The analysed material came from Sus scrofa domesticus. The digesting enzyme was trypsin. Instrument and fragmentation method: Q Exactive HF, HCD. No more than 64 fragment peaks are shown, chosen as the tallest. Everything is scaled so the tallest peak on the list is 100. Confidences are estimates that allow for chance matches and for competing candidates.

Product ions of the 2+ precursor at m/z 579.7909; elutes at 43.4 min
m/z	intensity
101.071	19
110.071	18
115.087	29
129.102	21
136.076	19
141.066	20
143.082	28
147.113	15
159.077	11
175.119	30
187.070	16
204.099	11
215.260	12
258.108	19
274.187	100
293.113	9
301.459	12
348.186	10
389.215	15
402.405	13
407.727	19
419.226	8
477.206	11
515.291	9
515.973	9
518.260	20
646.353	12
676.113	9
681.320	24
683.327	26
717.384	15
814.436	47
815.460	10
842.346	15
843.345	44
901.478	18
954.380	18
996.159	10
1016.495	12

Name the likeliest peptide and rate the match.
AADSPANLAGGSK (very strong)

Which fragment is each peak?
| m/z | ion |
|---|---|
| 814.44 | y9 |
| 115.09 | a2 |
| 143.08 | b2 |
| 129.10 | y1-18 |
| 258.11 | b3 |
| 407.73 | y9^2+ |
| 901.48 | y10 |
| 147.11 | y1 |
| 717.38 | y8 |
| 1016.50 | y11 |
| 646.35 | y7 |
| 348.19 | y4 |
| 515.29 | y6-17 |
| 419.23 | y5 |

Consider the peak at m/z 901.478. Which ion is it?
It is y10 at m/z 901.478: the last 10 residues (SPANLAGGSK), charge 1+.

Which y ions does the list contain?
y1, y4, y5, y7, y8, y9, y10 and y11.